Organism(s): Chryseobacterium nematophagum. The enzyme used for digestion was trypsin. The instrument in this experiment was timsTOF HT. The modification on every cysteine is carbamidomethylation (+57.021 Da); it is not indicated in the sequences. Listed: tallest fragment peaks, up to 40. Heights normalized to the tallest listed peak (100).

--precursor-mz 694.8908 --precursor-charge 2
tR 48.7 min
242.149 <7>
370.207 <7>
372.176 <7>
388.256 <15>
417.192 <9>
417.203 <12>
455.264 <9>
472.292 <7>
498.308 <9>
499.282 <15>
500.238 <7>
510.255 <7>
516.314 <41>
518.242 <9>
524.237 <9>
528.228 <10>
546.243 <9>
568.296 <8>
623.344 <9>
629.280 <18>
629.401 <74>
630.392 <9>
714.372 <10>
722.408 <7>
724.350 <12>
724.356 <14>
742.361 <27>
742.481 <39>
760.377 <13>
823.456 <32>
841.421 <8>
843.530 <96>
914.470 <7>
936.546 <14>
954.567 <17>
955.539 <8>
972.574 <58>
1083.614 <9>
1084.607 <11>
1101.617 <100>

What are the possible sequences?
{"SSIEETLIQQLK": "secure, 99%"}

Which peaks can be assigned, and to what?
242.149,int. IQ
370.207,int. IQQ
372.176,int. IEE
388.256,y3
417.203,b4
498.308,y4-H2O
499.282,y4-NH3
516.314,y4
528.228,b5-H2O
546.243,b5
629.280,b6-H2O
629.401,y5
742.361,b7-H2O
742.481,y6
760.377,b7
843.530,y7
954.567,y8-H2O
955.539,y8-NH3
972.574,y8
1083.614,y9-H2O
1084.607,y9-NH3
1101.617,y9

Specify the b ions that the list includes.
b4, b5 and b7.

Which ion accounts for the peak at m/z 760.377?
The peak at m/z 760.377 belongs to b7, i.e. the first 7 residues (SSIEETL), charge 1+.